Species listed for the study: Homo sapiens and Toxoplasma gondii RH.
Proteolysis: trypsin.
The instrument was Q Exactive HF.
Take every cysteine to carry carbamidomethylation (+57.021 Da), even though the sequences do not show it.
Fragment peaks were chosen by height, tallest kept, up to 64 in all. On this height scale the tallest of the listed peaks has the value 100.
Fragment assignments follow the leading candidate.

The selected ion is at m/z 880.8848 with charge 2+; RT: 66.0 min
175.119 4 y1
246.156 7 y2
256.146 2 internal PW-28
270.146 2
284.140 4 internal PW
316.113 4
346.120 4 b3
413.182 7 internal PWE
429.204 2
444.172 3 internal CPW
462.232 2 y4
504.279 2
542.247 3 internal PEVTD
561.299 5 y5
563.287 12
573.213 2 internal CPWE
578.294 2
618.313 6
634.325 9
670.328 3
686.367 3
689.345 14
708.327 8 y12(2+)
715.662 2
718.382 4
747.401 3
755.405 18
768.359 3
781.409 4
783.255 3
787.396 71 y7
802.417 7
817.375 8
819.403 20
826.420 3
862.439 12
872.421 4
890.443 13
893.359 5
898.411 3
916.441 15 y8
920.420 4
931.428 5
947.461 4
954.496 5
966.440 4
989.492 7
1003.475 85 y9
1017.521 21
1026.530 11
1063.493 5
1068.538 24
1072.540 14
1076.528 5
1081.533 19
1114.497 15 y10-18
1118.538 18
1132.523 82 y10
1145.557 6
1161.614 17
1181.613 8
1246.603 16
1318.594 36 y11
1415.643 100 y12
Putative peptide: ANCPWESEPEVTDAR, probability 0.99
Modifications: only the fixed ones
Elemental formula: C73H109N21O28S
Calculated mass: 1759.7472 Da
Precursor mass error: +4.5 ppm
Share of listed intensity explained: 56%
Cleavages seen: 10 of 14
Source protein: Uncharacterized protein (BN1205_067710, V4ZBH1)
Taxon: Toxoplasma gondii